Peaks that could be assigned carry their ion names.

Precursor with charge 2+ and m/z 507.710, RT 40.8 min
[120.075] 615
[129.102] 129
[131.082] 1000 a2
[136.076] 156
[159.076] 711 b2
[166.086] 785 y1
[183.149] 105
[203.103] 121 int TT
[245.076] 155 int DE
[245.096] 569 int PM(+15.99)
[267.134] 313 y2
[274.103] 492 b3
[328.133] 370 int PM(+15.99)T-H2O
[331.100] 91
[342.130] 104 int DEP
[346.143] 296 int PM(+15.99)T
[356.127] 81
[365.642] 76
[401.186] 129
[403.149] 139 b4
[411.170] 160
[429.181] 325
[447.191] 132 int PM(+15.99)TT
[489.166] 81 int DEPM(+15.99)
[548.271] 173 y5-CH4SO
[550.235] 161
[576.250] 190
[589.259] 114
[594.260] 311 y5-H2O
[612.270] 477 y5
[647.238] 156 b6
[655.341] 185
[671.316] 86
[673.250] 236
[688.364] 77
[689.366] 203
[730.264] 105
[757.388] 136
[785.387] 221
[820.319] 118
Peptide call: SADEPM(+15.99)TTF
Estimated confidence: 99%
Competing matches: none close
Mods: oxidation on M6; Intensity explained: 63%; Cleavages seen: 6 of 8; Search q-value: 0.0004; Stretches of unproven order: S1-A2, P5-M6

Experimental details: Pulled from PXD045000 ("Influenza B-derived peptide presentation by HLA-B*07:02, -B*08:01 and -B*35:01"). Sample: Homo sapiens. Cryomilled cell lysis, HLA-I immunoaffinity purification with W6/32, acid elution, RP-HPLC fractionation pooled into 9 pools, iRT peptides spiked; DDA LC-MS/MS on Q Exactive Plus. Conditions of this sample: strain: C1R.B*35:01; material: B-lymphoblastoid cells; genotype: transfected with HLA-B*35:01; treatment: uninfected; extract: HLA class I peptides immunopurified with W6/32 antibody; fraction: pool 6. The workflow contained no protease digestion step.